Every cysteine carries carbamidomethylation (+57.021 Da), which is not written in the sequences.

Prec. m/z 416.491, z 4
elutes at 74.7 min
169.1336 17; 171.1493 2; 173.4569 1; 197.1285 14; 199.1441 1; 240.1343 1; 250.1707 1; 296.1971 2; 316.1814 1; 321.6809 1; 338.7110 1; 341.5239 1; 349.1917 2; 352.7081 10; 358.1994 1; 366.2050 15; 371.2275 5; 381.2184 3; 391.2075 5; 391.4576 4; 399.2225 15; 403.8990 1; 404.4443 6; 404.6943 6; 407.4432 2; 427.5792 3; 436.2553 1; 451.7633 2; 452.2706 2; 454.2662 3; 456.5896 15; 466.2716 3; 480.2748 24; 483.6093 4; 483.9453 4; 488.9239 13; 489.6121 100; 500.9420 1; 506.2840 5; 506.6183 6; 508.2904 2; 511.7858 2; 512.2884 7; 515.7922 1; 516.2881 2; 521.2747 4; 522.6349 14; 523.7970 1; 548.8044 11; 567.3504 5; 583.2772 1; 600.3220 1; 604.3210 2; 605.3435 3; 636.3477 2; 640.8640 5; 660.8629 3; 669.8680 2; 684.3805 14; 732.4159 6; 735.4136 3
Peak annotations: a2 at 169.1336 | int(VV-CO) at 171.1493 | b2 at 197.1285 | int(VV) at 199.1441 | b3 at 296.1971 | b7 2+ at 352.7081 | y6-NH3 2+ at 358.1994 | y10 3+ at 366.2050 | int(VSAL) at 371.2275 | b8 2+ at 381.2184 | y11 3+ at 403.8990 | y12 3+ at 427.5792 | b5-H2O at 436.2553 | y8 2+ at 451.7633 | b5 at 454.2662 | y13 3+ at 456.5896 | b10 2+ at 466.2716 | y9 2+ at 480.2748 | y14 3+ at 489.6121 | b15 3+ at 506.2840 | b15 3+ isotope at 506.6183 | y15 3+ at 522.6349 | y10 2+ at 548.8044 | b6 at 567.3504 | y11 2+ at 605.3435 | y12 2+ at 640.8640 | y13 2+ at 684.3805 | y6 at 732.4159
Ranking: {"PVVSALHGAVPGRFQK": "confident"}
PTMs: none | Bonds covered: 10 of 15 | Order not shown by the fragments: A9-V10, P11-Q15

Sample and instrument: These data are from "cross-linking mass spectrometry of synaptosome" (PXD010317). Organism(s): Mus musculus. Sample conditions: run type: fraction series; strain: C57BL/6; material: hippocampus; extract: synaptosome fraction; treatment: DSSO cross-linking; fraction: SCX fraction 19. Digest: trypsin. Precursors were fragmented using CID; instrument: LTQ Orbitrap Elite.